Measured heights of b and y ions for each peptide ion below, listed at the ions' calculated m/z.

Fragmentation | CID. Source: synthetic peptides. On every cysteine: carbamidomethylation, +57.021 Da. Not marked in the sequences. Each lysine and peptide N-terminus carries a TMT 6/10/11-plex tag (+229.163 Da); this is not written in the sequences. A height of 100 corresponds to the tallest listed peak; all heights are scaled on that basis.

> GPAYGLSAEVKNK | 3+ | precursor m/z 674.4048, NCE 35
287.192(20) b1
376.276(22) y1
384.244(2) b2
424.292(13) y3 2+
455.282(20) b3
490.319(39) y2
573.866(25) y6 2+
617.382(37) y7 2+
618.345(46) b4
675.366(3) b5
702.435(51) y9 2+
766.448(62) b11 2+
783.966(38) y10 2+
788.450(25) b6
819.485(10) y11 2+
823.469(66) b12 2+
847.577(35) y3
868.011(100) y12 2+
875.482(13) b7
946.645(29) y4
1075.688(49) y5
1146.725(9) y6
1174.631(8) b10
1233.757(13) y7
1346.841(2) y8
1403.862(6) y9
1566.926(2) y10
1637.963(2) y11

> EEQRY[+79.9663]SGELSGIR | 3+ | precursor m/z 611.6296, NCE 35
175.119(5) y1
288.203(3) y2
345.224(10) y3
359.213(25) b1
386.711(23) b4 2+
432.257(28) y4
488.255(100) b2
508.226(12) b5 2+
531.237(2) y9 2+
545.341(49) y5
551.742(14) b6 2+
580.253(20) b7 2+
616.314(13) b3
644.774(51) b8 2+
673.317(5) y11 2+
674.383(12) y6
701.316(34) b9 2+
731.405(25) y7
737.838(12) y12 2+
744.832(16) b10 2+
772.415(4) b4
773.343(44) b11 2+
818.437(22) y8
829.885(34) b12 2+
1061.466(10) y9
1288.541(1) b8

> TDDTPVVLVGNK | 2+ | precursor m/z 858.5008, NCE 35
331.218(4) b1
376.276(12) y1
446.245(22) b2
490.319(6) y2
547.340(36) y3
561.272(100) b3
646.409(22) y4
662.319(21) b4
759.493(27) y5
957.509(23) b7
1054.682(36) y8
1070.593(21) b8
1155.730(80) y9
1169.661(22) b9
1226.683(4) b10
1270.757(19) y10
1340.726(9) b11
1385.784(4) y11